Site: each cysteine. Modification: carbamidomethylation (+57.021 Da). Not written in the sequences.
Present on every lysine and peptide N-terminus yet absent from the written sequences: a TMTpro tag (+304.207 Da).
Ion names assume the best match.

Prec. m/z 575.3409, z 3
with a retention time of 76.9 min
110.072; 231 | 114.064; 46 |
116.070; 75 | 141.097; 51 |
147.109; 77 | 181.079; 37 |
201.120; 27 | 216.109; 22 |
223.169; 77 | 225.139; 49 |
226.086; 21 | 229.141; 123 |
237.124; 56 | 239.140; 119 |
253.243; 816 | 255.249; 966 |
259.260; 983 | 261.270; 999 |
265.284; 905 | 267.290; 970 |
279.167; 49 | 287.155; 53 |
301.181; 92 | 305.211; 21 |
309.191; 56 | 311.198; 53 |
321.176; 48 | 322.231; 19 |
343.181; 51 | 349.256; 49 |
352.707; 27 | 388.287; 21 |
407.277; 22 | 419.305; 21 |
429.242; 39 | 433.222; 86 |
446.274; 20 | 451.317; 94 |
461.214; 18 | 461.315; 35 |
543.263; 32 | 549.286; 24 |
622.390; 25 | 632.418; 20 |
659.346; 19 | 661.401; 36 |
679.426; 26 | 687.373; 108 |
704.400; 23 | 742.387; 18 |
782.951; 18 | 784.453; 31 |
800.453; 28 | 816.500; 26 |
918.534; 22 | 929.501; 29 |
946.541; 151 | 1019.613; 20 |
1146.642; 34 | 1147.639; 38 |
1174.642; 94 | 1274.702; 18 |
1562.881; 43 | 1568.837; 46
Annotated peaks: b5 at 946.541, b3-NH3 at 687.373, y1 at 451.317, b7 at 1174.642, a7 M+1 at 1147.639, b1 at 461.315, a7 at 1146.642, b5-NH3 at 929.501, b4-NH3 at 800.453, b3++ at 352.707, y3 at 679.426, b3 at 704.400, a5 at 918.534
Best candidate: RQDLEVEVK
Match probability: 90%
Lower-ranked matches: none
Formula: C63[13C]14H132N16[15N]4O23 | Matched intensity: 8% | Cleavages seen: 6 of 8 | Neutral mass: 1723.001 Da | Order taken from the database: Q2-D3, L4-E5

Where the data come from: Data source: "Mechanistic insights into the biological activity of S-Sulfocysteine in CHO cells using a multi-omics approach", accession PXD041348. Taxon: Cricetulus griseus. The study examines how S-sulfocysteine, a cysteine derivative used in feeds, is taken up and metabolized by antibody-producing CHO-K1 GS cells during a fed-batch process. Cells fed cysteine or S-sulfocysteine were sampled over culture days for metabolomics and TMT-based proteomics. These runs are high-pH fractions of one TMT-multiplexed day-10 proteome sample. The proteins were cleaved with trypsin. Acquisition was done on timsTOF Pro.